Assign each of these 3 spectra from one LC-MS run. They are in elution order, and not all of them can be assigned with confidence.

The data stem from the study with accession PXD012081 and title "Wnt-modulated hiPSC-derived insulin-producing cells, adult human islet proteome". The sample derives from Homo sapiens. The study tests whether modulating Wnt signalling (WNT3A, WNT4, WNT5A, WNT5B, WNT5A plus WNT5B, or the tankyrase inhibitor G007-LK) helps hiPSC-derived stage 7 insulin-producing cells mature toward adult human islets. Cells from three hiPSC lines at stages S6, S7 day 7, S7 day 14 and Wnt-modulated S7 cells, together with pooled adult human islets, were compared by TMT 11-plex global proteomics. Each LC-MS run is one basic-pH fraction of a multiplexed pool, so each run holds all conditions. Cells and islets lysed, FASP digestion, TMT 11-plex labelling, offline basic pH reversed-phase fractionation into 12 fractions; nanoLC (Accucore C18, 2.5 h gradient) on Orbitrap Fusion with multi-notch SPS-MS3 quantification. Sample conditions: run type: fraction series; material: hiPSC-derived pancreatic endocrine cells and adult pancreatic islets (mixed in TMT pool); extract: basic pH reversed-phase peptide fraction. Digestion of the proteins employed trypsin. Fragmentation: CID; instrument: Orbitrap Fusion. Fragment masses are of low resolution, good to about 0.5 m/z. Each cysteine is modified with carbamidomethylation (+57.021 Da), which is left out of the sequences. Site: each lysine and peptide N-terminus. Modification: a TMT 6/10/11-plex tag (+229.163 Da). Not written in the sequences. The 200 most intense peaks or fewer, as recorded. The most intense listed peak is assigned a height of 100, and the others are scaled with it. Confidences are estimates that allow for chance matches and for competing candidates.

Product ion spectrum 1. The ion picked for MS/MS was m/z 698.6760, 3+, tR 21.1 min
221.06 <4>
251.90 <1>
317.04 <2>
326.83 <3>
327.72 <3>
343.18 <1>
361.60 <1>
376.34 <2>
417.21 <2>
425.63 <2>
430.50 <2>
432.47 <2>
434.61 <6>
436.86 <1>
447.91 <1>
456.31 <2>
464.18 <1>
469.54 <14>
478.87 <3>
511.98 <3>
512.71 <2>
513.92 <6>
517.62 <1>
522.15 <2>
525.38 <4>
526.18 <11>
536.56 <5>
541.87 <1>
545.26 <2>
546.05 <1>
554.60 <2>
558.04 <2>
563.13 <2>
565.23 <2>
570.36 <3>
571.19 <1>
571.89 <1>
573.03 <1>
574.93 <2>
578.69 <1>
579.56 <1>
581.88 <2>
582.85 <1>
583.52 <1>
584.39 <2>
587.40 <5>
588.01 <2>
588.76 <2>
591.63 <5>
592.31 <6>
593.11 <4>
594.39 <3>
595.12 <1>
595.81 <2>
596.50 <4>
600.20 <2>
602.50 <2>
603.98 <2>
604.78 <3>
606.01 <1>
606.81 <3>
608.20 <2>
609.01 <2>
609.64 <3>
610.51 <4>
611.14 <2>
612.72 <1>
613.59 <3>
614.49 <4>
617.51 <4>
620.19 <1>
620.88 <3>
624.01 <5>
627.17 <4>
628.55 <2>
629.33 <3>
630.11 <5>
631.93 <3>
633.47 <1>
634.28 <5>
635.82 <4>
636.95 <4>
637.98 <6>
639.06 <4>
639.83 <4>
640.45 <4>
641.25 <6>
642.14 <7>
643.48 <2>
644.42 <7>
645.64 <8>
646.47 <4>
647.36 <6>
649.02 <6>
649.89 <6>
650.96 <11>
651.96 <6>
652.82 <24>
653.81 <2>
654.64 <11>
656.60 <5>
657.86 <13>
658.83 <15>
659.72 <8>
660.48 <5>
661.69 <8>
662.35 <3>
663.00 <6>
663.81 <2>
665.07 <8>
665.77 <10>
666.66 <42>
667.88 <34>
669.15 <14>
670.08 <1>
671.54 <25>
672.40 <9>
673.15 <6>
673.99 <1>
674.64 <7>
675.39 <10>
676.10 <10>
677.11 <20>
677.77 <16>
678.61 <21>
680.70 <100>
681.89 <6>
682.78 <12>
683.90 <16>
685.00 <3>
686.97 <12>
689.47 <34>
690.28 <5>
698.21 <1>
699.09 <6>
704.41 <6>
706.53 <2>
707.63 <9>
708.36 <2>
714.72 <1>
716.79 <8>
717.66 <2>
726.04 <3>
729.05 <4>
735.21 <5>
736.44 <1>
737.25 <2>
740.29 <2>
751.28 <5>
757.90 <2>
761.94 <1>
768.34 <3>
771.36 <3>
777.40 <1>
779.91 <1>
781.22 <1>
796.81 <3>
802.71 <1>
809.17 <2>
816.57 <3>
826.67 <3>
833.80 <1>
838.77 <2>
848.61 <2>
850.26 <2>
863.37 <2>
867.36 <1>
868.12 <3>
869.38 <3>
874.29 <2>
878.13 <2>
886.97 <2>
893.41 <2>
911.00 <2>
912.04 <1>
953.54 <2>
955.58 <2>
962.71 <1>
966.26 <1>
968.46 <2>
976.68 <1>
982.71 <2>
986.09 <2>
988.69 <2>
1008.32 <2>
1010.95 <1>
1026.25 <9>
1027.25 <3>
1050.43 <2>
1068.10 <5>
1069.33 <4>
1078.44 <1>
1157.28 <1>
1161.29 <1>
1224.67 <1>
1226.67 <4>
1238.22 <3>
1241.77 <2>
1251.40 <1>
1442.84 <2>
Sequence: THGQSQSIN(deam)CNTCK [40%]; alternatively none of these [60%]
What each peak is: 525.38 = b3; 526.18 = b8-H2O++ or b8-NH3++; 677.77 = y9++; 740.29 = b5; 1026.25 = y6; 1027.25 = y6 isotope; 1226.67 = y8

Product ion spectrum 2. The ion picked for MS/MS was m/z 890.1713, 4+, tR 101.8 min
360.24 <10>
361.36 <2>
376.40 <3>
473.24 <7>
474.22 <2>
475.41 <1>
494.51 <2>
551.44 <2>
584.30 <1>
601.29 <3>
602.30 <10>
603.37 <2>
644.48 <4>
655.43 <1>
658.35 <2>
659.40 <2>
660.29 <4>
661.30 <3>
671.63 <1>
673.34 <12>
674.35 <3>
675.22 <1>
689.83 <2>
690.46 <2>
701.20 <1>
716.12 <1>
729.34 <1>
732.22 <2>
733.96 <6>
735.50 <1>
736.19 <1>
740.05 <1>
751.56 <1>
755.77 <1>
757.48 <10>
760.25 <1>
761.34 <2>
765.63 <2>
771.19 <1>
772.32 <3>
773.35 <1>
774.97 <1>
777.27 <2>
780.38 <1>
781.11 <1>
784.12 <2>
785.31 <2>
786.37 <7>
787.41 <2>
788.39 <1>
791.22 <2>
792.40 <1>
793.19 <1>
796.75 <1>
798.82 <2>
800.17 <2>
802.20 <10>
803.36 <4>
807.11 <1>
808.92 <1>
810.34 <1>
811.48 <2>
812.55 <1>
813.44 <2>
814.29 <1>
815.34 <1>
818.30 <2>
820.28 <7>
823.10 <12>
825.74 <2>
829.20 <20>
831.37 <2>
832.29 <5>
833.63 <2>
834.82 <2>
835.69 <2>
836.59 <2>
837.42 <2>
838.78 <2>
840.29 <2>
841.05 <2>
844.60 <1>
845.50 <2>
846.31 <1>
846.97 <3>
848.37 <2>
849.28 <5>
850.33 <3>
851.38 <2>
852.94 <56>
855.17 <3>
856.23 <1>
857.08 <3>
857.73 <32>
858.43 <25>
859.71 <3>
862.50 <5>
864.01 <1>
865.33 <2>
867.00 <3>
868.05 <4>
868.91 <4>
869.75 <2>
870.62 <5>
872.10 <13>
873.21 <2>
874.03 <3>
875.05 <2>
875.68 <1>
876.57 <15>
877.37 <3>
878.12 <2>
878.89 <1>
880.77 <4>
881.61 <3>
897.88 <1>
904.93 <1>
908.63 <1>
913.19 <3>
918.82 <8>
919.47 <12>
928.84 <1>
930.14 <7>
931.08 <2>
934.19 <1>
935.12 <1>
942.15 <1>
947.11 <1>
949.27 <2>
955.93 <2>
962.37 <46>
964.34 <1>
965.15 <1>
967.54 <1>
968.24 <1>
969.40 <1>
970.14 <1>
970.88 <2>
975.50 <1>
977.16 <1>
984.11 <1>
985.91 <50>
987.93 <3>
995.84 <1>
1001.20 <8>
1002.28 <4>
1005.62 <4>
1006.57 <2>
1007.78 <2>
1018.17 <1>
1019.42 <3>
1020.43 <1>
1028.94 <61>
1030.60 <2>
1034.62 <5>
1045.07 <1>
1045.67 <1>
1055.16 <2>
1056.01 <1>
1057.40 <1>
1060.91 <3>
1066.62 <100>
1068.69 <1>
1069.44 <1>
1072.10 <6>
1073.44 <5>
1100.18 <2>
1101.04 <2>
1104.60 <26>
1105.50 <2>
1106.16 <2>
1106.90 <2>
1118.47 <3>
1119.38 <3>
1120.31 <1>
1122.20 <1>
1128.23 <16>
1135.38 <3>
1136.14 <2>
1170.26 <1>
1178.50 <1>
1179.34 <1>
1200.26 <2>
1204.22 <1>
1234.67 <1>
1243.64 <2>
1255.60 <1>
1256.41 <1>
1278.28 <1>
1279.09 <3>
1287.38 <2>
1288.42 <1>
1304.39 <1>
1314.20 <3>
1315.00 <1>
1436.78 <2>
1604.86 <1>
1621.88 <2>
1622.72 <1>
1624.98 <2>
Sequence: RKQDDADQDMM(ox)MAGMASQAAQEAEINAR via the M+1 peak [60%]; alternatively RKQDDADQDMM(ox)MAGMASQ(deam)AAQEAEINAR [5%]; alternatively RKQDDADQDMMMAGM(ox)ASQ(deam)AAQEAEINAR [5%]; alternatively none of these [30%]
What each peak is, taking the likeliest candidate: 360.24 = y3; 361.36 = y3 isotope; 473.24 = y4; 474.22 = y4 isotope; 602.30 = y5; 603.37 = y5 isotope; 673.34 = y6; 674.35 = y6 isotope; 757.48 = b16+++; 802.20 = y7; 803.36 = y7 isotope; 829.20 = b18+++; 852.94 = b19+++; 876.57 = b20+++; 919.47 = b21+++; 962.37 = b22+++; 985.91 = b23+++; 1001.20 = y9; 1002.28 = y9 isotope; 1028.94 = b24+++; 1034.62 = b14++; 1066.62 = b25+++; 1104.60 = b26+++; 1128.23 = b27+++; 1314.20 = b20++

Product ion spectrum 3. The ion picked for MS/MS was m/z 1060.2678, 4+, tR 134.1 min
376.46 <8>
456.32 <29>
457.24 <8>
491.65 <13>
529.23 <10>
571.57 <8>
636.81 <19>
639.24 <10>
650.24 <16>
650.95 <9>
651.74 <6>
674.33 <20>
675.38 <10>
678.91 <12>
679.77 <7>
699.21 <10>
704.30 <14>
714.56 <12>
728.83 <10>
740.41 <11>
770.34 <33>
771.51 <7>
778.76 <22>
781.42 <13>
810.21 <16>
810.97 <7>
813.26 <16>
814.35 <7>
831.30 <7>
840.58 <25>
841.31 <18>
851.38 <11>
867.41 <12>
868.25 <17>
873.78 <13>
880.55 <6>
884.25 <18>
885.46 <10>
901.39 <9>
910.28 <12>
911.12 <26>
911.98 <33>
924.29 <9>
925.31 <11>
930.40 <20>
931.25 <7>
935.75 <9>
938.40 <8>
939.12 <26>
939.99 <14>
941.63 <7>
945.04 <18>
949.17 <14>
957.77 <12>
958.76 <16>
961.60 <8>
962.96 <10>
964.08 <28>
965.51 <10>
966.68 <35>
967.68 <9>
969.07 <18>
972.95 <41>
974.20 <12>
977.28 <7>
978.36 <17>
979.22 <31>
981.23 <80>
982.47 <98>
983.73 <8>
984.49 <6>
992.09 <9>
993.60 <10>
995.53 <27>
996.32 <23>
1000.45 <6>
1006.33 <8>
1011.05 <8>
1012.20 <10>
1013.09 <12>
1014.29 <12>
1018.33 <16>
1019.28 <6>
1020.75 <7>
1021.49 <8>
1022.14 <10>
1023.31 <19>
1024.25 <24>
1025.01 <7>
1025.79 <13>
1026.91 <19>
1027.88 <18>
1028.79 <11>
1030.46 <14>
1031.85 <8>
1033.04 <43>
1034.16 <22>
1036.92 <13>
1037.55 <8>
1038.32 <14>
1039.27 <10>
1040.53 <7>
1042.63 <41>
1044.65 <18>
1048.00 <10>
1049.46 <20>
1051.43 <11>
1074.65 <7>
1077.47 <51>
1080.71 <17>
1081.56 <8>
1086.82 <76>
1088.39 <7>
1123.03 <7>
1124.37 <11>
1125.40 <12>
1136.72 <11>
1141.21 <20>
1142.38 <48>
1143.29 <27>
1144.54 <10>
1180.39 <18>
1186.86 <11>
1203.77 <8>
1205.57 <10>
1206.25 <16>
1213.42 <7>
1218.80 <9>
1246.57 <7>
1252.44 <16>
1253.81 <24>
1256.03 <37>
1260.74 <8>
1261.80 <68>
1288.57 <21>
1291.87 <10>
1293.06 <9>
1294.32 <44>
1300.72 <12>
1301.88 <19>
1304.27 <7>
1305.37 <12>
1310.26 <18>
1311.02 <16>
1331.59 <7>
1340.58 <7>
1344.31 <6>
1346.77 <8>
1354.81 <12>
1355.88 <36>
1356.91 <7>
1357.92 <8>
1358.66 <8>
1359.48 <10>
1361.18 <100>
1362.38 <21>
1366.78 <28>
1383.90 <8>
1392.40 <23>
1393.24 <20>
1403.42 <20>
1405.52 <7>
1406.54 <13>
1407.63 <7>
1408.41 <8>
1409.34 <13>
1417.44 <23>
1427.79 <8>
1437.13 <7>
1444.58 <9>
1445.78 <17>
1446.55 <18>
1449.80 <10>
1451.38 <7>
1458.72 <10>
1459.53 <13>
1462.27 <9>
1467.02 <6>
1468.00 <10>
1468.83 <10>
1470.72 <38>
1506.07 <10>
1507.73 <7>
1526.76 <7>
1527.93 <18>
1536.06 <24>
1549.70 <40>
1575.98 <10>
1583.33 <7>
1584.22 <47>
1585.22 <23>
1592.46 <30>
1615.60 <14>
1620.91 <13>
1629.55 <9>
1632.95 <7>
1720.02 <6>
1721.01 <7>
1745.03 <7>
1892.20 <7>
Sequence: ELGLREENEGVYNGSWGGRGEVITTYCPANN(deam)EPIAR [45%]; alternatively ELGLREENEGVYNGSWGGRGEVITTYCPAN(deam)NEPIAR [35%]; alternatively ELGLREENEGVYN(deam)GSWGGRGEVITTYCPANNEPIAR [10%]
The doubt is over which residue is modified.
What each peak is, taking the likeliest candidate: 456.32 = y4; 457.24 = y4 isotope; 529.23 = b3; 678.91 = b10++; 982.47 = y9; 1033.04 = b26+++; 1142.38 = y10; 1143.29 = y10 isotope; 1253.81 = y23++; 1261.80 = b32+++; 1294.32 = y35+++ or b33+++; 1305.37 = y11; 1392.40 = y25++; 1406.54 = y12; 1407.63 = y12 isotope; 1507.73 = y13; 1620.91 = y14; 1892.20 = b32++